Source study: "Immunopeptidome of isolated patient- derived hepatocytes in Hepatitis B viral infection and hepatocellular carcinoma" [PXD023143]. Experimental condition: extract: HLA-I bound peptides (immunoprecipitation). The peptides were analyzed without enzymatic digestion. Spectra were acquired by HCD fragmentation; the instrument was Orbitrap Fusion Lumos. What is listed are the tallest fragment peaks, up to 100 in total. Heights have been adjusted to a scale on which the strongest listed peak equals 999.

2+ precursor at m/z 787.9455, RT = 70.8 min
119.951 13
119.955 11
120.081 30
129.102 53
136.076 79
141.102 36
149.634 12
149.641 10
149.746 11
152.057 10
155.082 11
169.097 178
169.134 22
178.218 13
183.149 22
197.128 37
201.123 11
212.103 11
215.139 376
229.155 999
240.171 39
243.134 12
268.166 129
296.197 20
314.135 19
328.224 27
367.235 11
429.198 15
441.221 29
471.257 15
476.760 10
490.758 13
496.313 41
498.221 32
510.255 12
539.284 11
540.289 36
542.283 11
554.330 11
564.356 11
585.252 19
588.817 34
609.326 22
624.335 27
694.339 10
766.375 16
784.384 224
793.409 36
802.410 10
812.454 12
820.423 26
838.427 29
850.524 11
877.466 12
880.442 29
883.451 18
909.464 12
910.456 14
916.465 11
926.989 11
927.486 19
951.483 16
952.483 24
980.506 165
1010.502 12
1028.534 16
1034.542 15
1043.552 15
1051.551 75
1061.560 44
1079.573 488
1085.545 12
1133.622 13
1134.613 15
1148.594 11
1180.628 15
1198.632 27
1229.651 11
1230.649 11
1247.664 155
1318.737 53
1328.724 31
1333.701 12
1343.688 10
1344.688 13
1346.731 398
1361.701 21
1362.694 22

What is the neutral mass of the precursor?
Applying (m/z − 1.00728) × 2 yields 1573.876 Da.

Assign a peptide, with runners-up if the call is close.
  KASPSPTDPVVPAVPI: 0.99

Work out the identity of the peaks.
mz,ion
141.10,PA-CO internal
169.10,PA internal
169.13,PV-CO internal
197.13,PV internal
229.16,y2
268.17,VPA internal
296.20,PVV internal
314.14,PTD internal
328.22,y3
367.24,VVPA internal
441.22,b9++
471.26,b5
490.76,b10++
496.31,y5
498.22,PSPTD internal
510.26,PTDPV internal
540.29,b11++
588.82,b12++
609.33,PTDPVV internal
624.34,b13++
766.38,b8-H2O
784.38,b8
980.51,b10
1061.56,b11-H2O
1079.57,b11
1229.65,b13-H2O
1230.65,b13-H2O 13C
1247.66,b13
1318.74,a14
1328.72,b14-H2O
1346.73,b14
Likely co-fragmented peptide: IEDALKAADTIGYPV (2+, m/z 788.42): y2 215.14, b2 243.13, b4 429.20, b5 542.28, b8 812.45, b12 1198.63, y13 1333.70, b13 1361.70